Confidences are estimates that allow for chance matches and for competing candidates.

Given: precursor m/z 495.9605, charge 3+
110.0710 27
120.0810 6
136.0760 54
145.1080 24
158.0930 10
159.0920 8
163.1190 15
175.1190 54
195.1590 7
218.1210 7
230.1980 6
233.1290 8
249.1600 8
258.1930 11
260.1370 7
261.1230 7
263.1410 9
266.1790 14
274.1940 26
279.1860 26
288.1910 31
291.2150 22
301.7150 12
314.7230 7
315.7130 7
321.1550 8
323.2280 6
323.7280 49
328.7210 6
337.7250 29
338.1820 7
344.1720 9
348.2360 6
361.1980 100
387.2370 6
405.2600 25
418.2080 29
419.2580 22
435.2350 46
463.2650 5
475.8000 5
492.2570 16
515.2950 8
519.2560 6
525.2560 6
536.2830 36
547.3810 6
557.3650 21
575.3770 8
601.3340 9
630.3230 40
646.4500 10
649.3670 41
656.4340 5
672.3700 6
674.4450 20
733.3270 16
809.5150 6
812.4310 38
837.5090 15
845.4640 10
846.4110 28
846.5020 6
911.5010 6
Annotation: y1 +R 175.1190, y2 +Y 338.1820, y3 +P 435.2350, y3²⁺ 218.1210, y4 +T 536.2830, y5 +L 649.3670, y6 +Y 812.4310, y7 +V 911.5010, b3 +(+144.10)-K(+144.10)GT 575.3770, b3²⁺ 288.1910, b4 +V 674.4450, b4²⁺ 337.7250, b5 +Y 837.5090, b5²⁺ 419.2580, b6²⁺ +L 475.8000, y1-NH3 158.0930, y2-NH3 321.1550, y3-NH3 418.2080, y4-NH3 519.2560, b3-H2O 557.3650, b3-H2O²⁺ 279.1860, b4-H2O 656.4340, b4-H2O²⁺ 328.7210, a3 547.3810, a4 646.4500, a5 809.5150, int(PY-CO) 233.1290, int(PY) 261.1230, int(VY) 263.1410, immonium Y 136.0760, tag ion 145.1080
Likeliest peptide: (+144.10)-K(+144.10)GTVYLTPYR
Posterior probability: 0.99
PTMs: an iTRAQ 4-plex tag on the N-terminus and an iTRAQ 4-plex tag on K1; Elemental formula: C64[13C]6H112N16[15N]2O17; Error: +0.1 ppm; Bonds covered: 7 of 9; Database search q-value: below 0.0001; Protein match: WW domain-binding protein 2 (Wbp2, P97765); Location: 47-56; Neutral mass: 1484.860 Da; Residues the ladder does not order: K1-T3

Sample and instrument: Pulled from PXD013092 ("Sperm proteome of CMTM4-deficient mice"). The sample was sourced from Mus musculus. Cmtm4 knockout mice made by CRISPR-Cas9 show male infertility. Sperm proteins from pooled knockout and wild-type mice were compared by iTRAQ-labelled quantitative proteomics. Sample conditions: material: sperm; itraq mix: Cmtm4 knockout and wild type. The digesting enzyme was trypsin. What were the spectra measured on? Q Exactive.